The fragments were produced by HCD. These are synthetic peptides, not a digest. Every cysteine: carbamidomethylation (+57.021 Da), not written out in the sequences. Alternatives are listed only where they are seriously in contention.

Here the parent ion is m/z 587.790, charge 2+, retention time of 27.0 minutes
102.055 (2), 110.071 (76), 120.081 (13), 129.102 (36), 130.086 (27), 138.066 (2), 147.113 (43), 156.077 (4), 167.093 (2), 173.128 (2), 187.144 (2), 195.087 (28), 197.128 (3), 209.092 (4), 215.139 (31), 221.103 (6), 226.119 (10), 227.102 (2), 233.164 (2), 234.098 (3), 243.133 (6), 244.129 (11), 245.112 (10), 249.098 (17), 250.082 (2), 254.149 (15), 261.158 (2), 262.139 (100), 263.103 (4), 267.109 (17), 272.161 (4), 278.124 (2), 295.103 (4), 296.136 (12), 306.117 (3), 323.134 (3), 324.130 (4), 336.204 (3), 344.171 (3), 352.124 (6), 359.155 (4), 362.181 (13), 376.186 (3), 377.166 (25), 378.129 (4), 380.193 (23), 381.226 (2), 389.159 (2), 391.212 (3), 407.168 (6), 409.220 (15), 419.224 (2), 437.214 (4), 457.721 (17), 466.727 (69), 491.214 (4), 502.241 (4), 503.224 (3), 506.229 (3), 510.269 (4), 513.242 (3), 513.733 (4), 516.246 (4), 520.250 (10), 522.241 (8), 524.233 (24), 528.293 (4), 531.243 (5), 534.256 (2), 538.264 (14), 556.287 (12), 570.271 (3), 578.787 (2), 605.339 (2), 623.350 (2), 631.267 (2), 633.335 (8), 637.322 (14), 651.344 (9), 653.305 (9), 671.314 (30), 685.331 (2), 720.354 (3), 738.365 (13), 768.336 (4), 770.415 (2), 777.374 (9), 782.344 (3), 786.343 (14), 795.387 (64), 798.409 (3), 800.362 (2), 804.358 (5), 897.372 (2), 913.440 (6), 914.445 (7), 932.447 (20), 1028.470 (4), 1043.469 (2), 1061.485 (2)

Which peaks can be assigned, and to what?
147.11 [y1 +K], 262.14 [y2 +D], 377.17 [y3 +D], 524.23 [y4 +F], 637.32 [y5 +L], 738.37 [y6 +T], 795.39 [y7 +G], 932.45 [y8 +H], 466.73 [y8++], 1061.49 [y9 +E], 531.24 [y9++], 243.13 [b2 +LE], 380.19 [b3 +H], 437.21 [b4 +G], 538.26 [b5 +T], 651.34 [b6 +L], 798.41 [b7 +F], 913.44 [b8 +D], 1028.47 [b9 +D], 129.10 [y1-H2O], 130.09 [y1-NH3], 244.13 [y2-H2O], 245.11 [y2-NH3], 359.16 [y3-H2O], 506.23 [y4-H2O], 720.35 [y6-H2O], 777.37 [y7-H2O], 457.72 [y8-H2O++], 1043.47 [y9-H2O], 522.24 [y9-H2O++], 362.18 [b3-H2O], 520.25 [b5-H2O], 633.34 [b6-H2O], 215.14 [a2], 409.22 [a4], 510.27 [a5], 623.35 [a6], 770.42 [a7], 578.79 [precursor-H2O++], 167.09 [internal HG-CO], 195.09 [internal HG], 233.16 [internal LF-CO], 249.10 [internal EH-H2O], 254.15 [internal GTL-H2O], 261.16 [internal LF], 263.10 [internal FD], 267.11 [internal EH], 272.16 [internal GTL], 278.12 [internal HGT-H2O], 296.14 [internal HGT], 306.12 [internal EHG-H2O], 324.13 [internal EHG], 376.19 [internal LFD], 378.13 [internal FDD], 491.21 [internal LFDD], 102.06 [E immonium], 110.07 [H immonium], 120.08 [F immonium]

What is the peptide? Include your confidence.
LEHGTLFDDK [secure]

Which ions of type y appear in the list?
y1, y2, y3, y4, y5, y6, y7, y8 and y9.

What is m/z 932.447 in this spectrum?
That peak, m/z 932.447, is y8: the last 8 residues (HGTLFDDK), charge 1+.

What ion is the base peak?
Peak m/z 262.139 -> y2: the last 2 residues (DK), charge 1+.

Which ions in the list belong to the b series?
b2, b3, b4, b5, b6, b7, b8 and b9.